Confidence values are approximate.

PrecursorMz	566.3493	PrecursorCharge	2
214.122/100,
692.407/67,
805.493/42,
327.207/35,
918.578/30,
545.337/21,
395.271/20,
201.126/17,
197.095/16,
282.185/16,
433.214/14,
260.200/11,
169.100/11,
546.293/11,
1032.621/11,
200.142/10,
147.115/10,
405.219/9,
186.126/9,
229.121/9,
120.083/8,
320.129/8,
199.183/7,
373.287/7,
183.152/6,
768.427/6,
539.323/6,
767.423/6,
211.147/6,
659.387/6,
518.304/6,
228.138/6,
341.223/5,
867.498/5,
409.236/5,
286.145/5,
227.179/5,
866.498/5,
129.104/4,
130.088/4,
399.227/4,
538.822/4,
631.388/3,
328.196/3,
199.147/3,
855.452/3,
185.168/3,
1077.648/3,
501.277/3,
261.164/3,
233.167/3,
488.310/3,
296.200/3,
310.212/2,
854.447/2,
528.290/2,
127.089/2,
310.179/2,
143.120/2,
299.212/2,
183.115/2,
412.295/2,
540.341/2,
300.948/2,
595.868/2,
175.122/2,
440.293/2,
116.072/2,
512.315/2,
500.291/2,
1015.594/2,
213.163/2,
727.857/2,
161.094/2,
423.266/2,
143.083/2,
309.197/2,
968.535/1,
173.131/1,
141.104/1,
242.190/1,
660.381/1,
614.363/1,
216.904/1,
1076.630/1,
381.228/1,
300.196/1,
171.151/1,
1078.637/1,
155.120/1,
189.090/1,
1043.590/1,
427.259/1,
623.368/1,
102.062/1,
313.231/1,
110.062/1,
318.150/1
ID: VNLLFGDIIK [0.99]
Modifications: none
Formula: C54H90N12O14
Theoretical neutral mass: 1130.6699 Da
Matched intensity: 70%
Cleavages seen: 9 of 9
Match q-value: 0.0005
Measured neutral mass: 1130.684 Da
Interpreted peaks: 120.083 is imm. F | 129.104 is y1-H2O+ | 130.088 is y1-NH3+ | 147.115 is y1+ | 186.126 is a2+ | 197.095 is b2-NH3+ | 199.183 is int. LL-CO | 200.142 is int. NL-CO | 201.126 is int. DI-CO | 214.122 is b2+ | 227.179 is int. LL | 228.138 is int. NL | 229.121 is int. DI | 233.167 is int. LF-CO | 242.190 is y2-H2O+ | 260.200 is y2+ | 261.164 is int. LF | 286.145 is int. GDI | 299.212 is a3+ | 309.197 is b3-H2O+ | 310.179 is b3-NH3+ | 320.129 is int. FGD | 327.207 is b3+ | 341.223 is int. NLL | 373.287 is y3+ | 399.227 is int. GDII | 412.295 is a4+ | 423.266 is b4-NH3+ | 433.214 is int. LFGD | 440.293 is b4+ | 488.310 is y4+ | 545.337 is y5+ | 692.407 is y6+ | 805.493 is y7+ | 918.578 is y8+ | 1015.594 is y9-NH3+ | 1032.621 is y9+

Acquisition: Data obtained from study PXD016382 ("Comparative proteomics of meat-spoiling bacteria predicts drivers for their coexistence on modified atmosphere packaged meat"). Digestion of the proteins employed trypsin. Fragmentation by HCD; spectra measured on Q Exactive HF-X.